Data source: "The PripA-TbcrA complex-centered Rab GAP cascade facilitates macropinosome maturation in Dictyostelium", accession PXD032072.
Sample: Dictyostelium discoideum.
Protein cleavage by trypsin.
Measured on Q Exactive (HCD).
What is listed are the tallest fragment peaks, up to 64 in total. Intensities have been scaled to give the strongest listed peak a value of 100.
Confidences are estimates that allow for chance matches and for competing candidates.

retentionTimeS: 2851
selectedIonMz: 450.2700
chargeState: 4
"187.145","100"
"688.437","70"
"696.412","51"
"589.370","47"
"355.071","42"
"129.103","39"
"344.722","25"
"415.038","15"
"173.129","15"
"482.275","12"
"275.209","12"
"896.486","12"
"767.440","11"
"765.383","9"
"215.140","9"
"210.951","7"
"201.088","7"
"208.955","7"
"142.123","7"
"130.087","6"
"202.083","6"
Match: TIRPIDAETIVNSLKK
Conf.: good, 90%
Monoisotopic mass: 1797.0360 Da
Error: +8.3 ppm
Intensity explained: 80%
Bonds covered: 7 of 15
Organism: Dictyostelium discoideum
Measured neutral mass: 1797.051 Da
Residues whose order the peaks leave open: T1-I2, R3-D6, T9-I10, N12-L14
Annotated peaks: y1-H2O = 129.103; y1-NH3 = 130.087; a2 = 187.145; int(AE) = 201.088; int(NS) = 202.083; b2 = 215.140; y2 = 275.209; y6++ = 344.722; int(RPID) = 482.275; y5 = 589.370; y6 = 688.437; b6 = 696.412; b7 = 767.440; b8 = 896.486